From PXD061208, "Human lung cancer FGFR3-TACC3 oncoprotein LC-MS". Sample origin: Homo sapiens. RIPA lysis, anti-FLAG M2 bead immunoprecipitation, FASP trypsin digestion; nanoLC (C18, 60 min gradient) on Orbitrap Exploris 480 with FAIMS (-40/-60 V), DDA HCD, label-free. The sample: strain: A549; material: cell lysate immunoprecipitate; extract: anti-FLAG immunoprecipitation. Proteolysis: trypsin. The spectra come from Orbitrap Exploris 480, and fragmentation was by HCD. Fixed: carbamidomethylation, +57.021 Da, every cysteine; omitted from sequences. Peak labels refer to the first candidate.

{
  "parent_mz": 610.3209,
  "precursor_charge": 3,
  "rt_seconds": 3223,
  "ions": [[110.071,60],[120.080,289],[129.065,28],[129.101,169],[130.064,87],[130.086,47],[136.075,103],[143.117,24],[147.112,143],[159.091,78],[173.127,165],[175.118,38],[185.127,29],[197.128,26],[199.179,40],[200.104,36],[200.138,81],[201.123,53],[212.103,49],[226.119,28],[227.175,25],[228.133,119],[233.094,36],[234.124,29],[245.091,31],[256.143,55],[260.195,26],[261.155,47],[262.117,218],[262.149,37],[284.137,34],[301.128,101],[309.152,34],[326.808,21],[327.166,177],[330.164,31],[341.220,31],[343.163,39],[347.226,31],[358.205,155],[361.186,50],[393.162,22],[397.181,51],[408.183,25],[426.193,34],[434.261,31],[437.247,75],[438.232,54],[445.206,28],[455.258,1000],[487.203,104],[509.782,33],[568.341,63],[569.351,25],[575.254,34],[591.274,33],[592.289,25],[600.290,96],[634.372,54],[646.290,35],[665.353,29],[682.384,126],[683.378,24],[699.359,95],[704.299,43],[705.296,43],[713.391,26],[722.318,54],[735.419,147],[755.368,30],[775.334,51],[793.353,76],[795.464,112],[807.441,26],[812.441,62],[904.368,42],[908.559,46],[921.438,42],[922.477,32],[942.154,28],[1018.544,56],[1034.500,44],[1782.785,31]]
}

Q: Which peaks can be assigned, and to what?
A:
- 120.080: immonium F
- 129.101: y(1)-18
- 130.086: y(1)-17
- 147.112: y(1)
- 199.179: internal LL-28
- 200.104: internal AQ
- 212.103: internal PN
- 227.175: internal LL
- 228.133: y(4)(2+)
- 233.094: internal TM
- 234.124: a(2)
- 245.091: b(2)-17
- 261.155: y(2)
- 262.117: b(2)
- 309.152: internal PPN
- 330.164: internal VET
- 358.205: y(3)
- 361.186: b(3)
- 437.247: y(4)-18
- 438.232: y(4)-17
- 455.258: y(4)
- 568.341: y(5)
- 591.274: b(5)
- 665.353: y(6)-17
- 682.384: y(6)
- 704.299: b(6)-18
- 705.296: b(6)-17
- 722.318: b(6)
- 775.334: b(7)-18
- 793.353: b(7)
- 795.464: y(7)
- 908.559: y(8)
- 1034.500: b(9)

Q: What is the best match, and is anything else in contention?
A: FNVETMAQLLNIPPNK, probability 99%

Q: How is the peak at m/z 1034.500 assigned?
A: The m/z 1034.500 peak is b(9), meaning the first 9 residues (FNVETMAQL), charge 1+.

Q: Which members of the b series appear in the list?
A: b2, b3, b5, b6, b7 and b9.

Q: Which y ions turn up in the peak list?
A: y1, y2, y3, y4, y5, y6, y7 and y8.